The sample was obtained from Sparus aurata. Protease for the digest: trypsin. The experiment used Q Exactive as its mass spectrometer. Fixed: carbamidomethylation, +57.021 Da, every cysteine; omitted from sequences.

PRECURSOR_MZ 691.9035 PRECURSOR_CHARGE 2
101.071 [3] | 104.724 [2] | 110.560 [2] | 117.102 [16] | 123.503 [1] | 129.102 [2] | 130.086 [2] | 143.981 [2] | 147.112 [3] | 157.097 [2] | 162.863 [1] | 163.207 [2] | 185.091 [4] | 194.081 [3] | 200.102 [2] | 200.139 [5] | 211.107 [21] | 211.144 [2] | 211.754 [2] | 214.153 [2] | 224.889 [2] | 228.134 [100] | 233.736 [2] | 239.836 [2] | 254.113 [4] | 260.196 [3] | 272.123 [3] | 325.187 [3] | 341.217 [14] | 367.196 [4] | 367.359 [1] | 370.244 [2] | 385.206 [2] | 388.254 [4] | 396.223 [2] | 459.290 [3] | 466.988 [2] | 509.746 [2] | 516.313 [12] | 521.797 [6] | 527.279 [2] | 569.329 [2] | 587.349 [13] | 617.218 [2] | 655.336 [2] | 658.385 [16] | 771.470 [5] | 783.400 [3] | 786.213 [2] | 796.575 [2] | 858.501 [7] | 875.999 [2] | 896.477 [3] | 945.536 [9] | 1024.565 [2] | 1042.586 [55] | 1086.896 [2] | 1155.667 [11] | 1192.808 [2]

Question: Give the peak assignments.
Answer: y1 = 147.112 | y2 = 260.196 | y3 = 388.254 | y4 = 459.290 | y5 = 516.313 | y6 = 587.349 | y7 = 658.385 | y8 = 771.470 | y9 = 858.501 | y10 = 945.536 | y11 = 1042.586 | y11^2 = 521.797 | y12 = 1155.667 | b2 = 228.134 | b3 = 341.217 | y1-H2O = 129.102 | y1-NH3 = 130.086 | y3-H2O = 370.244 | y12-H2O^2 = 569.329 | b2-NH3 = 211.107 | a2 = 200.139 | int(PS-CO) = 157.097 | int(PS) = 185.091 | int(AQ) = 200.102 | int(LP) = 211.144 | int(PSS-H2O) = 254.113 | int(PSS) = 272.123 | int(LPSS) = 385.206 | int(PSSLAA) = 527.279 | immonium Q = 101.071

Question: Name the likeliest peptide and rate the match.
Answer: VQLPSSLAAGAQLK
Posterior probability: 0.99

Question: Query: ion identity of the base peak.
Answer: m/z 228.134 is due to b2, that is, the first 2 residues (VQ), charge 1+.

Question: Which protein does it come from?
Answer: Dolichyl-diphosphooligosaccharide--protein glycosyltransferase subunit 1 (RPN1, A0A671VF76), residues 112 to 125.